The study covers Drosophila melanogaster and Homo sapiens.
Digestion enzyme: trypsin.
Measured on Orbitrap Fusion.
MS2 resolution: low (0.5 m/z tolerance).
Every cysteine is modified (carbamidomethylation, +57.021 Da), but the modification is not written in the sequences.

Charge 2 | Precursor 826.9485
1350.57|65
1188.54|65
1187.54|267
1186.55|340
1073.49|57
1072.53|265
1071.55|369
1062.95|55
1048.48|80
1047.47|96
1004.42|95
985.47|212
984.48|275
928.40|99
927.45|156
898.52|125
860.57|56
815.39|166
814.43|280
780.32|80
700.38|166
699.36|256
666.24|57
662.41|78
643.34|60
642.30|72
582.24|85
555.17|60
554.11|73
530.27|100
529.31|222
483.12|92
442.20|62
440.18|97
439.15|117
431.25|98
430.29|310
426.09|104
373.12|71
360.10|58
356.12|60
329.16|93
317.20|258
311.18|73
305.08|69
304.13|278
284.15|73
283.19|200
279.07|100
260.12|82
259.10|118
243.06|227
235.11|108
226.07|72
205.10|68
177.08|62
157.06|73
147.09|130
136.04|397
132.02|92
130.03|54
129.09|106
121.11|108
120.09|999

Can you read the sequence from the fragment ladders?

Precursor m/z = 826.9485, charge = 2+, neutral mass = 1651.882 Da.

y series, reading in from the C-terminus, initial value water plus a proton (19.018):
y1 147.09: +128.07 = K/Q
y2 260.12: +113.03 = L/I
y3 317.20: +57.08 = G
y4 430.29: +113.09 = L/I
y5 529.31: +99.02 = V
y6 642.30: +112.99 = L/I
y7 699.36: +57.06 = G
y8 814.43: +115.07 = D
y9 927.45: +113.02 = L/I
y10 984.48: +57.03 = G
y11 1071.55: +87.07 = S
y12 1186.55: +115.00 = D
Going from the last y ion to the whole peptide (MH+): 466.34 = an unresolved gap

b ions in order from the N-terminus, measured from a proton (1.007):
b? 157.06: +156.05 = a gap that fits R, or G + V (order open)
b? 304.13: +147.07 = F
b? 582.24: +278.11 = a gap that fits D + Y, or F + M, or M + M(+15.99) (order open)

Given the precursor mass, the b ion at 304.13 and the y ion at 1186.55 break bonds that are 163.22 apart: Y

The steps fix [gap 156.05]FYDSGLDGLVLGL(K/Q), where a mass stands for residues that they leave open. Each L may be isoleucine.

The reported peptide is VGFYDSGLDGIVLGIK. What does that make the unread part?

The gap of 156.05 is VG, calculated 156.090.
The whole peptide comes to 1651.882 Da, against 1651.882 measured.

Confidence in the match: 0.99
Labelled peaks: Imm-F = 120.09, a2 or y1-H2O = 129.09, Imm-Y = 136.04, y1 = 147.09, b2 = 157.06, y2-NH3 = 243.06, y2 = 260.12, b3 = 304.13, y3 = 317.20, y4 = 430.29, y4 isotope = 431.25, a4 = 439.15, y5 = 529.31, y5 isotope = 530.27, a5 = 554.11, b5 = 582.24, y6 = 642.30, y7 = 699.36, y8 = 814.43, y8 isotope = 815.39, y9 = 927.45, y9 isotope = 928.40, y10 = 984.48, y10 isotope = 985.47, y11 = 1071.55, y11 isotope = 1072.53, y12 = 1186.55, y12 isotope = 1187.54